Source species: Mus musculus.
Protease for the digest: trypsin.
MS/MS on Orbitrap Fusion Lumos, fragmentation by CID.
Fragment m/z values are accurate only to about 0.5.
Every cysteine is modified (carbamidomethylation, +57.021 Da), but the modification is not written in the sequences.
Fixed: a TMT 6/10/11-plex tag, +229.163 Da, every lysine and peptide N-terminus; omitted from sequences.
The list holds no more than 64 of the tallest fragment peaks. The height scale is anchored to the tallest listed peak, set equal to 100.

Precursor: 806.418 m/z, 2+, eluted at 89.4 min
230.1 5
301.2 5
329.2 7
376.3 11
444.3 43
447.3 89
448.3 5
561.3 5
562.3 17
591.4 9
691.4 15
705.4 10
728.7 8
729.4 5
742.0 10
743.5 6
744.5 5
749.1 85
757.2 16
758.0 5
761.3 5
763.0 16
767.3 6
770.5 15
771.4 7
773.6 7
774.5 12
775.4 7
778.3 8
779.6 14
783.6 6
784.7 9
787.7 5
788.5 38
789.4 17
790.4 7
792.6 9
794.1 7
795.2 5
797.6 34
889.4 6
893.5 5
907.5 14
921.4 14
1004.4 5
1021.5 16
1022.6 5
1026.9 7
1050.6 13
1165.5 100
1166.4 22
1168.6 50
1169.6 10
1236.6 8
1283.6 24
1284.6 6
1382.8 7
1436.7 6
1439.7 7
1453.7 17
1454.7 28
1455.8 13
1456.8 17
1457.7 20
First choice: VDFNSEEDAK
Estimated confidence: very strong
Theoretical neutral mass: 1610.8194 Da; Bonds covered: 9 of 9; Protein: Nucleolin (Ncl, P09405); Species: Mus musculus; Observed mass: 1610.821 Da; Termini: one end was not made by the enzyme
What each peak is:
230.1 5 ?
301.2 5 a1+
329.2 7 b1+
376.3 11 y1+
444.3 43 b2+
447.3 89 y2+
448.3 5 y2+ isotope
561.3 5 ?
562.3 17 y3+
591.4 9 b3+
691.4 15 y4+
705.4 10 b4+
728.7 8 ?
729.4 5 ?
742.0 10 ?
743.5 6 ?
744.5 5 ?
749.1 85 ?
757.2 16 ?
758.0 5 ?
761.3 5 ?
763.0 16 ?
767.3 6 ?
770.5 15 ?
771.4 7 ?
773.6 7 ?
774.5 12 b5-H2O+
775.4 7 ?
778.3 8 ?
779.6 14 ?
783.6 6 ?
784.7 9 ?
787.7 5 ?
788.5 38 ?
789.4 17 ?
790.4 7 ?
792.6 9 b5+
794.1 7 ?
795.2 5 ?
797.6 34 precursor-H2O++
889.4 6 y6-H2O+
893.5 5 a6+
907.5 14 y6+
921.4 14 b6+
1004.4 5 y7-NH3+
1021.5 16 y7+
1022.6 5 ?
1026.9 7 ?
1050.6 13 b7+
1165.5 100 b8+
1166.4 22 b8+ isotope
1168.6 50 y8+
1169.6 10 y8+ isotope
1236.6 8 b9+
1283.6 24 y9+
1284.6 6 y9+ isotope
1382.8 7 ?
1436.7 6 ?
1439.7 7 ?
1453.7 17 ?
1454.7 28 ?
1455.8 13 ?
1456.8 17 ?
1457.7 20 ?